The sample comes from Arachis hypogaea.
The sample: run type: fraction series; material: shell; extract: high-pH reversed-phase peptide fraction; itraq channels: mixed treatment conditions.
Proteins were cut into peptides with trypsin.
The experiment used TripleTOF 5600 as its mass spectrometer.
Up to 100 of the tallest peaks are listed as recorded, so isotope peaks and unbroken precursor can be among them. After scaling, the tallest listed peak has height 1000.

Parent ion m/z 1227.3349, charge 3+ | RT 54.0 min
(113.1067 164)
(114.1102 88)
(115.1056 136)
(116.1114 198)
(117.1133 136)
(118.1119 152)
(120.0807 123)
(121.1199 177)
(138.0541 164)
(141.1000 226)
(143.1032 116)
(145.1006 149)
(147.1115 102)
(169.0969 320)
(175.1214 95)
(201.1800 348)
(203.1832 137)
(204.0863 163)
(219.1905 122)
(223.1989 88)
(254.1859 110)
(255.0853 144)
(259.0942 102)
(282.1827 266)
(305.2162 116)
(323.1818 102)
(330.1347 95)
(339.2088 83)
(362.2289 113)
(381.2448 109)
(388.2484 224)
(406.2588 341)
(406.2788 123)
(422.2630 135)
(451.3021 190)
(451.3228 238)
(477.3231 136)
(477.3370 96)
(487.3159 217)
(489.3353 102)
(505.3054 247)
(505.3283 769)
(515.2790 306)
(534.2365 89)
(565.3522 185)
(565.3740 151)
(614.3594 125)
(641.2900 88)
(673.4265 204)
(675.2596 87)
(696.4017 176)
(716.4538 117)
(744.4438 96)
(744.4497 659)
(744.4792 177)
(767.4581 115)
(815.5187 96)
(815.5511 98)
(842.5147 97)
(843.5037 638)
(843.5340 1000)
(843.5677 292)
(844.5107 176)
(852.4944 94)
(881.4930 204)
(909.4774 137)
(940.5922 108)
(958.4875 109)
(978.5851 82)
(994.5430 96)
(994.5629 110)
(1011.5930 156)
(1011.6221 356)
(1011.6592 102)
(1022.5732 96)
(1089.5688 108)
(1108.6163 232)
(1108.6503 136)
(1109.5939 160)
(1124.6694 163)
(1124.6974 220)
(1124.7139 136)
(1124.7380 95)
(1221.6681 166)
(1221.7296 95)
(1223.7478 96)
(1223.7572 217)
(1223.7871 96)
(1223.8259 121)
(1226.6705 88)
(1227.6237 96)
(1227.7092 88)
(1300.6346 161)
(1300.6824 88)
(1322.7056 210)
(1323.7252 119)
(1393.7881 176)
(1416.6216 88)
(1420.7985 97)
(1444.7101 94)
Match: [iTRAQ8plex]-TVPAAVPAIVFLSGGQSEEEATLNLNAMNK[iTRAQ8plex]
Certainty: 99%
Modified residues: an iTRAQ 8-plex tag on the N-terminus and an iTRAQ 8-plex tag on K30; Bonds covered: 16 of 29; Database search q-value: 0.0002; Measured neutral mass: 3678.983 Da; Order taken from the database: P3-A4, F11-E20, A21-L23, N26-A27
What each peak is:
113.1067 → reporter ion
114.1102 → reporter ion
115.1056 → reporter ion
116.1114 → reporter ion
117.1133 → reporter ion
118.1119 → reporter ion
121.1199 → reporter ion
282.1827 → internal PAI
305.2162 → cleaved tag
406.2588 → b1
451.3228 → y1
477.3370 → a2
487.3159 → b2-H2O
505.3283 → b2
565.3522 → y2
673.4265 → b4
696.4017 → y3
744.4497 → b5
843.5340 → b6
881.4930 → y5
940.5922 → b7
994.5629 → y6
1011.6221 → b8
1108.6163 → y7
1124.6974 → b9
1221.6681 → precursor-NH3³⁺
1223.7572 → b10
1393.7881 → y10